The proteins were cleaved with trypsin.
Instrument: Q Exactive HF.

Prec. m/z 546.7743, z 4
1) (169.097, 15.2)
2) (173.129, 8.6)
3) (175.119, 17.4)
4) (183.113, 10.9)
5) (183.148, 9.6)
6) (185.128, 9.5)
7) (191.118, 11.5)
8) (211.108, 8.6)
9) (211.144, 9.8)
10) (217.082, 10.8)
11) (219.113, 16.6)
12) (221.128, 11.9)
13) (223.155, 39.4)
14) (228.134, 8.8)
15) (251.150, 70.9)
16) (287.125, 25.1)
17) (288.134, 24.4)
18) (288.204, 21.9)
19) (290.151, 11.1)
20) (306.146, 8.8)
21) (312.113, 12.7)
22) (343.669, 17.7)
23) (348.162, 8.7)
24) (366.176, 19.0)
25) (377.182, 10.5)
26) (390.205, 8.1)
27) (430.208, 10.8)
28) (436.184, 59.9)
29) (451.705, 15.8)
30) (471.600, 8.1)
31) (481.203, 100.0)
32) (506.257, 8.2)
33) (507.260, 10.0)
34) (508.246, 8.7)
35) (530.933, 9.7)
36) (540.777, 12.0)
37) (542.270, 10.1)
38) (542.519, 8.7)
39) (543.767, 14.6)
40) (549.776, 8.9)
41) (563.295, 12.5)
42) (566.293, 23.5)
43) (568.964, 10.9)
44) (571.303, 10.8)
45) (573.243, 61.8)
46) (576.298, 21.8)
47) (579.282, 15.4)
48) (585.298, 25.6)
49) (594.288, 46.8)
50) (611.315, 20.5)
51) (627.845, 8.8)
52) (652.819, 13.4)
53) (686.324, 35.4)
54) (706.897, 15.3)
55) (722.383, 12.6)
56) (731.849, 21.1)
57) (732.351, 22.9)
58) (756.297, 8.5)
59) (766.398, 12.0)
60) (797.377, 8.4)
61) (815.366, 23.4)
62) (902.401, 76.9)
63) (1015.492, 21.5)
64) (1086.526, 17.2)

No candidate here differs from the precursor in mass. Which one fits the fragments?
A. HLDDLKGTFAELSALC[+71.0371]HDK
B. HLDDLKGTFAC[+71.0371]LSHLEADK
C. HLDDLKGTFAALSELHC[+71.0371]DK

HLDDLKGTFAALSELHC[+71.0371]DK, candidate C.

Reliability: very high
Identified fragments:
y3 436.184
y4 573.243
y4^2 287.125
y5 686.324
y5^2 343.669
y6 815.366
y7 902.401
y7^2 451.705
y8 1015.492
y8^2 508.246
y9 1086.526
y9^2 543.767
y10^2 579.282
y11^2 652.819
y13^2 731.849
y14^3 530.933
b2 251.150
b3 366.176
b4 481.203
b5 594.288
b6 722.383
b7^2 390.205
b10^2 549.776
b11^2 585.298
b3-H2O 348.162
b10-H2O^2 540.777
b11-H2O^2 576.298
a2 223.155
a5 566.293
parent-H2O^4 542.270
parent-NH3^4 542.519
int(AL) 185.128
int(FA-CO) 191.118
int(SE) 217.082
int(FA) 219.113
int(GTF-H2O) 288.134
int(FAA) 290.151
int(GTF) 306.146
int(HC[+71.0371]) 312.113
int(GTFA) 377.182
y13^2 M+1 732.351